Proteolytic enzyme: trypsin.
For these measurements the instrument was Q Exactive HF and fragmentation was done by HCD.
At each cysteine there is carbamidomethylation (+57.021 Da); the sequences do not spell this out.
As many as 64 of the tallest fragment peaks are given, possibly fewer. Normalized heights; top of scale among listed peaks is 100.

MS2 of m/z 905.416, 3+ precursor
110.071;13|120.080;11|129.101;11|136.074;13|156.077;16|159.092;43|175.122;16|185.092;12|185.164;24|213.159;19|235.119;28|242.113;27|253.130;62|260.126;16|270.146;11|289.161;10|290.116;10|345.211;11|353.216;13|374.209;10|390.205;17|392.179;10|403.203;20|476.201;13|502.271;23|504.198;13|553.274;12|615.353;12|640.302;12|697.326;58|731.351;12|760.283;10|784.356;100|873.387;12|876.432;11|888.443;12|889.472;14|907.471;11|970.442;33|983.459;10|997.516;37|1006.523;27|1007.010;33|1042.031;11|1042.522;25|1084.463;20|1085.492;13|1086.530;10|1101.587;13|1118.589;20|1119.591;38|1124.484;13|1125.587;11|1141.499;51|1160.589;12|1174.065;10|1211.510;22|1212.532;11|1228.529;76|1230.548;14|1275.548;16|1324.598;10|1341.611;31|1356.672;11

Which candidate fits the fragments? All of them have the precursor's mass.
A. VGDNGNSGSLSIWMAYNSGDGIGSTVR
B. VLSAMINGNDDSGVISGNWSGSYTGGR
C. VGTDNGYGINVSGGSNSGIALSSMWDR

Pick B, VLSAMINGNDDSGVISGNWSGSYTGGR.

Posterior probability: 0.99
Assigned peaks: y1 175.122 | y3 289.161 | y4 390.205 | y5 553.274 | y6 640.302 | y7 697.326 | y8 784.356 | y9 970.442 | y10 1084.463 | y11 1141.499 | y12 1228.529 | y13 1341.611 | b2 213.159 | b5 502.271 | b6 615.353 | y11-NH3 1124.484 | y12-NH3 1211.510 | y13-NH3 1324.598 | b4-H2O 353.216 | a2 185.164 | internal SAM 290.116 | internal LSAM 403.203 | imm Y 136.074 | imm W 159.092